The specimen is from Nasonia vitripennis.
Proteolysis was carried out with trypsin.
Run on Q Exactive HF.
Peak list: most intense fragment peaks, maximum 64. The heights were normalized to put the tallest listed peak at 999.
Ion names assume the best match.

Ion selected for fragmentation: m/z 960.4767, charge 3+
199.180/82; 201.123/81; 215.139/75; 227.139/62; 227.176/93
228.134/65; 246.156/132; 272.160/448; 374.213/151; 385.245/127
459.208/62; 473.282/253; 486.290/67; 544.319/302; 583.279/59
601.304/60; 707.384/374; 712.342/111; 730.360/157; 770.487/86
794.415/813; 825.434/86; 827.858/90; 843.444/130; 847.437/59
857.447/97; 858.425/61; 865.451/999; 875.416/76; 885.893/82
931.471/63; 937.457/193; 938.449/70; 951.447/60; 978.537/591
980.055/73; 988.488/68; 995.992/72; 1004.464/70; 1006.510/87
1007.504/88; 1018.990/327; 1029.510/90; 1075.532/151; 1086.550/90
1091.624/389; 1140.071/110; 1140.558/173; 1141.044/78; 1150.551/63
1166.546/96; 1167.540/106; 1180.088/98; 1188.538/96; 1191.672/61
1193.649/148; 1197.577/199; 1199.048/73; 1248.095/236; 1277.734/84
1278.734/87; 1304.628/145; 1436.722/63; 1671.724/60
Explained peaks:
- 246.156: y2 +AR
- 374.213: y3 +Q
- 473.282: y4 +V
- 544.319: y5 +A
- 707.384: y6 +Y
- 794.415: y7 +S
- 865.451: y8 +A
- 978.537: y9 +L
- 1091.624: y10 +L
- 1277.734: y12 +SV
- 857.447: y16 2+
- 937.457: y17 2+ +C[Carbamidomethyl]
- 1018.990: y18 2+ +Y
- 1075.532: y19 2+ +I
- 1140.071: y20 2+ +E
- 1197.577: y21 2+ +D
- 1248.095: y22 2+ +T
- 1304.628: y23 2+ +L
- 272.160: b3 +SAI
- 385.245: b4 +L
- 486.290: b5 +T
- 730.360: b7 +DE
- 843.444: b8 +I
- 1006.510: b9 +Y
- 1166.546: b10 +C[Carbamidomethyl]
- 847.437: y8-H2O
- 712.342: b7-H2O
- 825.434: b8-H2O
- 988.488: b9-H2O
- 1671.724: b15-H2O
- 199.180: internal-IL-CO
- 215.139: internal-LT
- 227.176: internal-IL
- 228.134: internal-VQ
- 459.208: internal-LTDE
- 1007.504: b9 iso1
- 1167.540: b10 iso1
- 1278.734: y12 iso1
Sequence: SAILTDEIYC[Carbamidomethyl]PSETSVLLASYAVQAR plus a sodium ion in place of a proton (+21.982 Da), site not determined (90%)
Neutral mass: 2878.408 Da